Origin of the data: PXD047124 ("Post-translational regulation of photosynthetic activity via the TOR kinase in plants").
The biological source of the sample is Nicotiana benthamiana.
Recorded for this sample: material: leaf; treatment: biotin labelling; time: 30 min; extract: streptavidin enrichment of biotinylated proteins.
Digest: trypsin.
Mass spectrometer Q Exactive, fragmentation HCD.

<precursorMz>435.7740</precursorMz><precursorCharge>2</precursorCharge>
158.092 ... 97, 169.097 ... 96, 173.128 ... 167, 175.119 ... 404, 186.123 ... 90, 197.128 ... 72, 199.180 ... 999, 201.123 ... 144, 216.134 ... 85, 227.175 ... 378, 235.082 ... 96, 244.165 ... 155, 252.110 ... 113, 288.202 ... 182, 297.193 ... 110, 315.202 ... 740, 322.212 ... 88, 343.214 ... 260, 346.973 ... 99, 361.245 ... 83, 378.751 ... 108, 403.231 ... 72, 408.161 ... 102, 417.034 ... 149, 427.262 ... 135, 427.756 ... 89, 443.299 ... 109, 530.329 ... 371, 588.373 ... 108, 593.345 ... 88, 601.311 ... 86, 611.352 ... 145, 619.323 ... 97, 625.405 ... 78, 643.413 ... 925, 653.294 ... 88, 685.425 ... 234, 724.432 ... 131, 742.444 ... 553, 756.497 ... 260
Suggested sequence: KGPGGITIK
Estimated probability: 99%
Modifications: none; Molecular formula: C39H71N11O11; Calculated mass: 869.5335 Da; Mass error: -0.0 ppm; Intensity explained: 23%; Backbone bonds with an ion: 6 of 8; Measured neutral mass: 869.533 Da
Peak labels:
- b2-NH3, 169.10
- b2, 186.12
- y7++, 343.21
- y3, 361.25
- p-NH3++, 427.26
- y6, 588.37
- b7-H2O, 593.35
- b7, 611.35
- y7, 685.43
- b8, 724.43
- y8, 742.44